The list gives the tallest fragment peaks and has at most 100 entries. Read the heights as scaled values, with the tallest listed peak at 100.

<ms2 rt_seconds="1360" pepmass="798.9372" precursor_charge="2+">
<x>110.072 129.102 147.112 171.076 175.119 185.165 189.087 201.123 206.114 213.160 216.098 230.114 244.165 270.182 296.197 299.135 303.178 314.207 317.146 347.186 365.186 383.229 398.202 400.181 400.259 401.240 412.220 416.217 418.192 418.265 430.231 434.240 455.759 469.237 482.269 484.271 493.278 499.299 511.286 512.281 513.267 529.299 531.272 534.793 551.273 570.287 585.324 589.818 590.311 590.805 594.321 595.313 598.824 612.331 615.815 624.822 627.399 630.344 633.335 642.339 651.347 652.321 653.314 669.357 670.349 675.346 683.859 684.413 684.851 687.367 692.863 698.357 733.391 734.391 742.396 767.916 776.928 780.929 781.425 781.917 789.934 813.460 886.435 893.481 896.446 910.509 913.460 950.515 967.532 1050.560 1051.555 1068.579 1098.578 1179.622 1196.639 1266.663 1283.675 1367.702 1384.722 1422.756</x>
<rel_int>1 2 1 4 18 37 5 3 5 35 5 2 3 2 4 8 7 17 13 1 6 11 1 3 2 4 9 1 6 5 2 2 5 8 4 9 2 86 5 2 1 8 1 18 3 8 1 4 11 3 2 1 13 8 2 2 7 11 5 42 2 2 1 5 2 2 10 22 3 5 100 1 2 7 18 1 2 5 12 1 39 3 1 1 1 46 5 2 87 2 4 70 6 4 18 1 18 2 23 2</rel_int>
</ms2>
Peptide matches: {"LVTSQTGPEGKPVQR": "very strong"}
Modifications: none | Molecular formula: C68H117N21O23 | Calculated monoisotopic mass: 1595.8631 Da | Intensity explained: 88% | Backbone bonds with an ion: 13 of 14 | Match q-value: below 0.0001 | Precursor neutral mass: 1595.860 Da
Peak identities: 175.12 [y1] | 303.18 [y2] | 499.30 [y4] | 627.40 [y5] | 684.41 [y6] | 813.46 [y7] | 910.51 [y8] | 455.76 [y8++] | 967.53 [y9] | 484.27 [y9++] | 1068.58 [y10] | 534.79 [y10++] | 1196.64 [y11] | 598.82 [y11++] | 1283.68 [y12] | 642.34 [y12++] | 1384.72 [y13] | 692.86 [y13++] | 742.40 [y14++] | 213.16 [b2] | 314.21 [b3] | 401.24 [b4] | 529.30 [b5] | 630.34 [b6] | 687.37 [b7] | 913.46 [b9] | 1098.58 [b11] | 1422.76 [b14] | 482.27 [y4-NH3] | 893.48 [y8-NH3] | 950.52 [y9-NH3] | 1050.56 [y10-H2O] | 1051.56 [y10-NH3] | 1179.62 [y11-NH3] | 590.31 [y11-NH3++] | 633.34 [y12-H2O++] | 1367.70 [y13-NH3] | 683.86 [y13-H2O++] | 733.39 [y14-H2O++] | 296.20 [b3-H2O] | 383.23 [b4-H2O] | 511.29 [b5-H2O] | 612.33 [b6-H2O] | 669.36 [b7-H2O] | 896.45 [b9-NH3] | 185.17 [a2] | 789.93 [parent-H2O++] | 171.08 [int TS-H2O] | 189.09 [int TS] | 201.12 [int VT] | 216.10 [int SQ] | 230.11 [int QT] | 299.14 [int TSQ-H2O] | 317.15 [int TSQ] | 412.22 [int PEGK] | 416.22 [int VTSQ] | 418.19 [int TSQT]

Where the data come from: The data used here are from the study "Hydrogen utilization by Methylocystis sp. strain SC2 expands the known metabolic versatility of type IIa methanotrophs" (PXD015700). Sample species: Methylocystis hydrogenophila. Sample details: strain: SC2; material: cells. Digestion: trypsin. Instrument for these spectra: Q Exactive.